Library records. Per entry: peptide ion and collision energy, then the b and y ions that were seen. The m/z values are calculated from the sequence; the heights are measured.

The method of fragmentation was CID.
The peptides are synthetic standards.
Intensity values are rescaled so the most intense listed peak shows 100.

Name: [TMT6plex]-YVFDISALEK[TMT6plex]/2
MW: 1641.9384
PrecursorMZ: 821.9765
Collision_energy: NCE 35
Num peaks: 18
376.2757 19 y1
393.2336 25 b1
492.3019 23 b2
505.3183 13 y2
618.4024 15 y3
639.3704 12 b3
689.4395 15 y4
754.3973 100 b4
776.4716 41 y5
867.4814 20 b5
889.5556 72 y6
954.5134 13 b6
1004.5825 21 y7
1025.5505 11 b7
1138.6345 13 b8
1151.6510 37 y8
1250.7194 24 y9
1267.6771 15 b9

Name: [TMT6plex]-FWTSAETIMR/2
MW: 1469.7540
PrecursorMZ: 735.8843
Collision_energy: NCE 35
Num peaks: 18
306.1594 3 y2
377.2386 82 b1
419.2435 6 y3
520.2912 67 y4
547.7686 12 y9++
563.3179 27 b2
649.3338 15 y5
664.3656 30 b3
720.3709 58 y6
751.3976 21 b4
807.4029 33 y7
822.4348 27 b5
908.4506 70 y8
951.4774 70 b6
1052.5250 36 b7
1094.5299 100 y9
1165.6091 24 b8
1296.6495 27 b9

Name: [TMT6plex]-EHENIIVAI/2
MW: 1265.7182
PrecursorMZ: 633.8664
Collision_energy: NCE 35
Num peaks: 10
302.2074 2 y3
370.1823 2 b4++
415.2915 1 y4
426.7243 21 b5++
483.2663 49 b6++
532.8005 70 b7++
568.3191 100 b8++
852.4413 5 b5
965.5254 9 b6
1064.5938 1 b7

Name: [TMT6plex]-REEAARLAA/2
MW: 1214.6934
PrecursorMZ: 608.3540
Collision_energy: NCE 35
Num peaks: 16
274.1761 2 y3
358.2004 1 b4++
386.2713 13 b1
393.7190 4 b5++
430.2773 3 y4
471.7696 35 b6++
501.3144 6 y5
515.3139 14 b2
528.3116 23 b7++
563.8301 93 b8++
572.3515 100 y6
644.3565 16 b3
701.3940 12 y7
715.3936 3 b4
786.4307 5 b5
830.4366 19 y8

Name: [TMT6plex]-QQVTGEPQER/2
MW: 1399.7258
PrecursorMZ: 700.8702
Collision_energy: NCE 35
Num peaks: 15
358.2288 16 b1
458.2302 3 y8++
486.2874 17 b2
529.2729 83 y4
585.3558 16 b3
658.3155 3 y5
686.4034 11 b4
715.3369 8 y6
743.4249 8 b5
816.3846 20 y7
872.4675 100 b6
915.4531 14 y8
1043.5116 18 y9
1097.5789 4 b8
1226.6215 16 b9

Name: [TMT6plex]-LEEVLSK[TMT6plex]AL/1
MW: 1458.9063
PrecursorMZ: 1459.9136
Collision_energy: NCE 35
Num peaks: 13
472.2969 5 b2
560.3969 6 y3
601.3395 19 b3
647.4290 14 y4
700.4079 21 b4
760.5130 13 y5
813.4919 25 b5
859.5814 11 y6
900.5240 13 b6
988.6240 13 y7
1117.6666 11 y8
1257.7819 77 b7
1328.8190 100 b8

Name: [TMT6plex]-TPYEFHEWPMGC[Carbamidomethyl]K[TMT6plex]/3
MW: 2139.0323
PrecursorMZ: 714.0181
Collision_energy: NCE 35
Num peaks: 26
331.2179 3 b1
376.2757 5 y1
411.2142 9 y5++
502.7556 21 b6++
504.2538 9 y6++
536.3064 4 y2
567.2769 100 b7++
568.7751 8 y7++
591.3340 2 b3
593.3278 13 y3
637.3046 6 y8++
660.3165 54 b8++
720.3766 9 b4
724.3683 7 y4
774.3632 4 b10++
775.3601 2 y10++
802.8739 1 b11++
821.4211 72 y5
867.4450 17 b5
882.8892 2 b12++
905.4182 5 y12++
1004.5039 5 b6
1007.5004 17 y6
1133.5465 6 b7
1136.5430 5 y7
1319.6259 3 b8

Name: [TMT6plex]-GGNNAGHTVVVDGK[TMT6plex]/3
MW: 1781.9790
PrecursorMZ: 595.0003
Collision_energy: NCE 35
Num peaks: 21
376.2757 5 y1
419.2119 15 b7++
433.2972 49 y2
469.7357 58 b8++
519.2699 56 b9++
542.3217 5 y8++
548.3242 45 y3
568.8041 100 b10++
570.8323 5 y9++
572.2990 5 b4
618.3383 32 b11++
643.3361 6 b5
647.3926 56 y4
675.8518 41 b12++
700.3575 15 b6
704.3625 6 b13++
746.4610 52 y5
748.9046 9 y13++
837.4165 3 b7
845.5294 18 y6
946.5771 8 y7